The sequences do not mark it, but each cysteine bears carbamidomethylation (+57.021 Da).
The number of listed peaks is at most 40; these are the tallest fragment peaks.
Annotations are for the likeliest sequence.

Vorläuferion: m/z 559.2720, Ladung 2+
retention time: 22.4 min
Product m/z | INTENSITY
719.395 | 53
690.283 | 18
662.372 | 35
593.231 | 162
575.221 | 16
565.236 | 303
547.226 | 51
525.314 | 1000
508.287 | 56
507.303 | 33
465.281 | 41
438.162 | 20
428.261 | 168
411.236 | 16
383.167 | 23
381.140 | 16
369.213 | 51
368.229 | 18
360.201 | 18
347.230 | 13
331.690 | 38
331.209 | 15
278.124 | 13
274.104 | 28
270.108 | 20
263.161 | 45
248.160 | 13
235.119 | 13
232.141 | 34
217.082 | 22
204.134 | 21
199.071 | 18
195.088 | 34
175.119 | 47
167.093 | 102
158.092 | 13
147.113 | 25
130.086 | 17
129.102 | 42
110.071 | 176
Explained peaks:
m/z 175.119: y1+ +R
m/z 232.141: y2+ +G
m/z 331.209: y3+ +V
m/z 428.261: y4+ +P
m/z 525.314: y5+ +P
m/z 263.161: y5++
m/z 662.372: y6+ +H
m/z 331.690: y6++
m/z 719.395: y7+ +G
m/z 360.201: y7++
m/z 270.108: b3+ +[Gln->pyro-Glu]-QAS
m/z 593.231: b6+ +EGH
m/z 690.283: b7+ +P
m/z 158.092: y1-NH3+
m/z 411.236: y4-NH3+
m/z 508.287: y5-NH3+
m/z 381.140: b4-H2O+
m/z 438.162: b5-H2O+
m/z 575.221: b6-H2O+
m/z 565.236: a6+
m/z 167.093: internal-GH-CO
m/z 195.088: internal-GH
m/z 199.071: internal-SE-H2O
m/z 217.082: internal-SE
m/z 235.119: internal-HP
m/z 274.104: internal-SEG
m/z 110.071: immonium H
Candidates, best first:
#1 [Gln->pyro-Glu]-QASEGHPPVGR	99%
Mods: cyclisation to pyroglutamate on the N-terminus; Theoretical neutral mass: 1116.5312 Da; Mass error: -1.6 ppm; Bond coverage: 8 of 10; Protein's organism: Homo sapiens; Neutral mass: 1116.529 Da; Order not fixed by the main ion series: Q1-S3

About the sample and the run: Sample: Homo sapiens. Conditions of this sample: clinical group: histologically normal; time: adult; material: testis; extract: basic reversed-phase peptide fractionation; method: basic reversed-phase fractionation, LTQ Orbitrap Elite; fraction: 12. The enzyme used for digestion was trypsin. Fragmentation | HCD.